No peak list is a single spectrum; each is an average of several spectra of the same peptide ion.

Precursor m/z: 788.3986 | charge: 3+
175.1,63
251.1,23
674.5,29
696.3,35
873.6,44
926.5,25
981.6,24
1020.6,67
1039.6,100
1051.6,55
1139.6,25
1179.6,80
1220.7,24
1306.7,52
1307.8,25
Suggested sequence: VILVGHSC[+57.0215]GGASVSYALEQYPR (weak, 60%)
Peak assignments:
* 175.1 = y1
* 1039.6 = y8
* 1051.6 = b11
* 1306.7 = b14-H2O
* 1307.8 = b14-H2O iso1

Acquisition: The sample was obtained from Zea mays. Fragmentation was done with HCD. Expect fragment mass errors of up to 0.5 m/z.